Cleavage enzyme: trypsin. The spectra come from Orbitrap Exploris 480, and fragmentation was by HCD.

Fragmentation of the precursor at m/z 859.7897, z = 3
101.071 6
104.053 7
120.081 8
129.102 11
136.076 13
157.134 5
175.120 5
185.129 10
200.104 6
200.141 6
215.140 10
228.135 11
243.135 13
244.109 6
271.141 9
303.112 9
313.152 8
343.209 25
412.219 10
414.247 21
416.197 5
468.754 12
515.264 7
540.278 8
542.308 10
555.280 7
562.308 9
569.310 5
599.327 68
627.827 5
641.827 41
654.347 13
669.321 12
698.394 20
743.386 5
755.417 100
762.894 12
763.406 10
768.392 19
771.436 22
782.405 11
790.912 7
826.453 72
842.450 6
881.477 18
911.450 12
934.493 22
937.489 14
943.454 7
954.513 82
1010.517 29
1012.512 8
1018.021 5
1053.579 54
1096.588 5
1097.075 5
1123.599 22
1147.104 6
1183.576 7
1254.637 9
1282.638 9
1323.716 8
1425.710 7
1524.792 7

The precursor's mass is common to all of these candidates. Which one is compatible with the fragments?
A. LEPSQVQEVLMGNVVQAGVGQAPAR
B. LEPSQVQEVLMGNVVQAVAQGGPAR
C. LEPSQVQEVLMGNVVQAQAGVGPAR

LEPSQVQEVLMGNVVQAGVGQAPAR, labeled A.

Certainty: 99%
Identified fragments:
| m/z | ion |
|---|---|
| 755.417 | y8 |
| 954.513 | y10 |
| 826.453 | y9 |
| 599.327 | y6 |
| 1053.579 | y11 |
| 1010.517 | b9 |
| 343.209 | y3 |
| 1123.599 | b10 |
| 414.247 | y4 |
| 698.394 | y7 |
| 937.489 | y10-NH3 |
| 243.135 | b2 |
| 654.347 | b6 |
| 911.450 | b8 |
| 669.321 | int PSQVQE |
| 782.405 | b7 |
| 228.135 | int QV |
| 412.219 | int PSQV |
| 542.308 | y5 |
| 215.140 | a2 |
| 1254.637 | b11 |
| 303.112 | int MGN |
| 271.141 | int GNV |
| 540.278 | int PSQVQ |
| 313.152 | int PSQ |
| 1323.716 | y14 |
| 1425.710 | b13 |
| 104.053 | imm. M |
| 555.280 | b5 |
| 200.104 | int QA |
| 101.071 | imm. Q |
| 200.141 | int QV-CO |
| 175.120 | y1 |
| 416.197 | int LMGN |